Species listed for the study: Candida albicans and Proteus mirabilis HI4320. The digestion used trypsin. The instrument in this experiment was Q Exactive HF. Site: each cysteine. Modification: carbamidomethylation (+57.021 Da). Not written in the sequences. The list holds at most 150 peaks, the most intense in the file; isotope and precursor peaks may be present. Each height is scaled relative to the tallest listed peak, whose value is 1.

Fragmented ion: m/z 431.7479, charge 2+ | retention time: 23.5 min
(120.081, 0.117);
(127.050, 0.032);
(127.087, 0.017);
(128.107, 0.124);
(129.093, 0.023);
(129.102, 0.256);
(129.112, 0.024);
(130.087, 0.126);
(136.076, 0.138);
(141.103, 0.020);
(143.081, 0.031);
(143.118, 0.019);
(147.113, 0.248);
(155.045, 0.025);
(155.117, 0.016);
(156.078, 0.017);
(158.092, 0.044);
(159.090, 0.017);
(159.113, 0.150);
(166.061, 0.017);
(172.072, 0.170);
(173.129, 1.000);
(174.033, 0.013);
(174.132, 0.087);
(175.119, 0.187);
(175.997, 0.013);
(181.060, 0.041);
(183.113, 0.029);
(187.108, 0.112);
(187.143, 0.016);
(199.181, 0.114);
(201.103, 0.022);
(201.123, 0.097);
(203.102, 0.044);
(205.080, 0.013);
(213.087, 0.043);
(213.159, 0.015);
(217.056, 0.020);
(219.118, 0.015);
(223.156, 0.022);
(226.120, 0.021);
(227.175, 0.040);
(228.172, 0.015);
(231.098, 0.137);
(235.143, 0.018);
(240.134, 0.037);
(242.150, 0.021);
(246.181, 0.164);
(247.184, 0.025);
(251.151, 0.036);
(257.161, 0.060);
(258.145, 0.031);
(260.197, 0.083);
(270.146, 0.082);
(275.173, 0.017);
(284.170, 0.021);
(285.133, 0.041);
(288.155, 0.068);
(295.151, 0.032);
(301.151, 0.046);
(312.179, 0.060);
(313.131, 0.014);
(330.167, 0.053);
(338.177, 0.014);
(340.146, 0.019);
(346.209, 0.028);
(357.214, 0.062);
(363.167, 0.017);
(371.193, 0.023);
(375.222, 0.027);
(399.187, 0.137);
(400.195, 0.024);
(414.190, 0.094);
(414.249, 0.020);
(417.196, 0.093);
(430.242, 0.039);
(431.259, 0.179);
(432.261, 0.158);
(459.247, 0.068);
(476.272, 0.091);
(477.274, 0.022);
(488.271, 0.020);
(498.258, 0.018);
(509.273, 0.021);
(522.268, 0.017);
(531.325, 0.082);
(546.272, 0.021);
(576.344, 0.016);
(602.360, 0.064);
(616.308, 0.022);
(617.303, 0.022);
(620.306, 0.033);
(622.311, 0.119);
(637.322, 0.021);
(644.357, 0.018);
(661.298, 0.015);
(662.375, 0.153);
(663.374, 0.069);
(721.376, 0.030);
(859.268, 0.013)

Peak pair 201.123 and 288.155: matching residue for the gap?
With a residue mass of 87.032, serine (S) matches the gap of 87.032.

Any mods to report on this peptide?
No.

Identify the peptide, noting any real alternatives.
TVSVTEVK
How sure: 99%

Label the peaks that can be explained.
y1-H2O (129.102) | y1-NH3 (130.087) | y1 (147.113) | a2 (173.129) | a2 isotope (174.132) | b2-H2O (183.113) | b2 (201.123) | y2-H2O (228.172) | y2 (246.181) | y2 isotope (247.184) | b3-H2O (270.146) | b3 (288.155) | int(VTE) (330.167) | y3-H2O (357.214) | y3 (375.222) | int(SVTE) (417.196) | y4-NH3 (459.247) | y4 (476.272) | y4 isotope (477.274) | b5 (488.271) | y6-H2O (644.357) | y6 (662.375) | y6 isotope (663.374)

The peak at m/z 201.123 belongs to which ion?
Peak m/z 201.123 -> b2: the first 2 residues (TV), charge 1+.

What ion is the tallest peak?
Ion a2 is the peak at m/z 173.129: the first 2 residues (TV), charge 1+, minus CO.

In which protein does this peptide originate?
Chaperone SurA (surA, B4F2I0, Proteus mirabilis), residues 283 to 290.